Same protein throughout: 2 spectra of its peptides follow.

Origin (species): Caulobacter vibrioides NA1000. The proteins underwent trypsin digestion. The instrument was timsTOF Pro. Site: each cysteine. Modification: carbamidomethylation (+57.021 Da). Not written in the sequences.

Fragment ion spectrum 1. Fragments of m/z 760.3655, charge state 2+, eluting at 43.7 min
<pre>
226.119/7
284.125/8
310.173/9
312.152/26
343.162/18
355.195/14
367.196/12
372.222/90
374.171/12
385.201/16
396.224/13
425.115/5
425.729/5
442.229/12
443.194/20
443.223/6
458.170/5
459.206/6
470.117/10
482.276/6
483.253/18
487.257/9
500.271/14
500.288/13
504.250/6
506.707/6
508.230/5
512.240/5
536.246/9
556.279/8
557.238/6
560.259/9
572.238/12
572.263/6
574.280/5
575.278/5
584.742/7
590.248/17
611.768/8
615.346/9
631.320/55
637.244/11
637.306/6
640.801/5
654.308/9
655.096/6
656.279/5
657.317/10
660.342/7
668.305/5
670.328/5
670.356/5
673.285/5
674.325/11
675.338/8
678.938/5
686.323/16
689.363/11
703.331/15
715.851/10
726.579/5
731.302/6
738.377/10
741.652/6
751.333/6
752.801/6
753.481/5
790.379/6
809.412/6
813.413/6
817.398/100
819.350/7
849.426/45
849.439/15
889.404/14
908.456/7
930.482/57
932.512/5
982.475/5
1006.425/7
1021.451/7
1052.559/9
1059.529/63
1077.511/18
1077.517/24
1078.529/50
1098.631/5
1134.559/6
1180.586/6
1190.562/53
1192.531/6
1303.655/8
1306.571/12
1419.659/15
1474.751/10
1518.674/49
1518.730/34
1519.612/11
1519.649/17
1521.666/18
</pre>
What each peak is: 372.222 (y3 +PQK); 631.320 (y5 +MQ); 817.398 (y6 +W); 930.482 (y7 +L); 1059.529 (y8 +E); 1190.562 (y9 +M); 1303.655 (y10 +L); 590.248 (b5); 703.331 (b6 +L); 889.404 (b7 +W); 355.195 (y3-17); 483.253 (y4-17); 312.152 (b3-18); 443.194 (b4-18); 572.238 (b5-18); 675.338 (a6); 226.119 (int(QP)); 374.171 (int(LME)); 487.257 (int(LMEL))
Interpretation: ESLMELWMQPQK
Reliability: very strong, 99%

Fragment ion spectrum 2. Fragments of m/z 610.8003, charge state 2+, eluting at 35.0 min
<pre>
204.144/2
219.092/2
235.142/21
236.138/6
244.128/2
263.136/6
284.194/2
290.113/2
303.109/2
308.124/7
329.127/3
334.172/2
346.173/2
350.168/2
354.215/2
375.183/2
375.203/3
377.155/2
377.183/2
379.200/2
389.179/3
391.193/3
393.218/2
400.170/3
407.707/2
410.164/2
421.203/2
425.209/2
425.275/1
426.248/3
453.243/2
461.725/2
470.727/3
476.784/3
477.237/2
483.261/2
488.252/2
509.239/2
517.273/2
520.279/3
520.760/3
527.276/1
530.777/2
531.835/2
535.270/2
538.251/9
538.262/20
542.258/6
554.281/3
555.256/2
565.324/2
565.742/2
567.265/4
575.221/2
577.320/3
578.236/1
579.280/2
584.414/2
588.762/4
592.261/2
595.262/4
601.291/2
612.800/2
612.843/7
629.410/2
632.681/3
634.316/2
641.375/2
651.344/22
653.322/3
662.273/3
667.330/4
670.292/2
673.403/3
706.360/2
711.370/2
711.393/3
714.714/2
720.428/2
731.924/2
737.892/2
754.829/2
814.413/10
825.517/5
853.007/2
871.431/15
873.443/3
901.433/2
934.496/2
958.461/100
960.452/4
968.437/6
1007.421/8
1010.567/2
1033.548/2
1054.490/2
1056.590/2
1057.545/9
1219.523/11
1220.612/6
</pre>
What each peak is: 391.193 (y3 +TDR); 538.262 (y4 +F); 651.344 (y5 +L); 814.413 (y6 +Y); 407.707 (y6^2); 871.431 (y7 +G); 958.461 (y8 +S); 263.136 (b2 +YV); 350.168 (b3 +S); 634.316 (y5-17); 470.727 (y8-18^2); 520.760 (y9-17^2); 389.179 (b4-18); 235.142 (a2); 244.128 (int(VSG)); 290.113 (int(SGY-18)); 308.124 (int(SGY)); 477.237 (int(LFTD))
Interpretation: YVSGYLFTDR
Reliability: very strong, 99%

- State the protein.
  Transglutaminase-like enzyme (CCNA_01672, A0A0H3C8M8).

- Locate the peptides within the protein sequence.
  ESLMELWMQPQK (19-30), YVSGYLFTDR (201-210).

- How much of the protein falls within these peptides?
  22/325 residues (7%).